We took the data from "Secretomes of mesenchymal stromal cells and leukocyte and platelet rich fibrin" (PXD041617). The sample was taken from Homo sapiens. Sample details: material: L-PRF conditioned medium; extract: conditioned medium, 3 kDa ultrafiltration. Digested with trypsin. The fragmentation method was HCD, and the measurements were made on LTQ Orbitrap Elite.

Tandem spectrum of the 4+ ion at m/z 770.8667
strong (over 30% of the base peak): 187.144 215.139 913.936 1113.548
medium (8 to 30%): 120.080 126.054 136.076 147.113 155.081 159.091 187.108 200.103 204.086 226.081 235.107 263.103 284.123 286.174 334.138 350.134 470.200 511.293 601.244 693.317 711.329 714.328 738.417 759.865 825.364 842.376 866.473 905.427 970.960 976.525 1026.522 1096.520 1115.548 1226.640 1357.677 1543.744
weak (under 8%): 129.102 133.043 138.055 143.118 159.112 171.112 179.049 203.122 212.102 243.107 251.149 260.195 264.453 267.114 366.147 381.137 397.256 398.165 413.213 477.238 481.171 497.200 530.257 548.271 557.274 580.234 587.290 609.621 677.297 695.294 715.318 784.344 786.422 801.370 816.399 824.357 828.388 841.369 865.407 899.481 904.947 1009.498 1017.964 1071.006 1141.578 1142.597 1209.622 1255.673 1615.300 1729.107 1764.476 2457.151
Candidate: TLFDAYMVAQNPGEWMLSC(cam)QNLNHLK
Est. probability: 99%
Competing matches: none
Elemental formula: C136H206N36O40S3 | Calculated mass: 3079.4354 Da | Precursor mass error: +0.7 ppm | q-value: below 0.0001 | From protein: Ceruloplasmin (CP, P00450) | Protein positions: 320-345 | Protein's organism: Homo sapiens | Precursor neutral mass: 3079.438 Da | Termini: one end was not made by the enzyme
Identified fragments:
187.14  a2+
913.94  y15++
1113.55  y9+
215.14  b2+
136.08  immonium Y
284.12  internal PGE
1226.64  y10+
120.08  immonium F
1026.52  y8+
200.10  internal AQ
1357.68  y11+
601.24  internal PGEWM
470.20  internal PGEW
711.33  b6+
905.43  y15-NH3++
159.09  immonium W
738.42  y6+
714.33  internal PGEWML
511.29  y4+
842.38  b7+
334.14  internal FDA
263.10  internal FD
1543.74  y12+
693.32  b6-H2O+
147.11  y1+
866.47  y7+
350.13  internal DAY
1096.52  y9-NH3+
155.08  internal PG
970.96  y16++
235.11  internal AY
243.11  internal QN
397.26  y3+
530.26  b5-H2O+
1209.62  y10-NH3+
824.36  b7-H2O+
828.39  y13-NH3++
413.21  internal VAQN
865.41  y14++
481.17  internal DAYM
251.15  internal HL
260.20  y2+
548.27  b5+
143.12  internal VA-CO
904.95  y15-H2O++
1009.50  y8-NH3+
398.17  internal NPGE
171.11  internal VA
497.20  internal FDAY
609.62  y15+++
133.04  immonium C(cam)
366.15  internal AYM
477.24  b4+
129.10  y1-H2O+
557.27  y9++
212.10  internal NP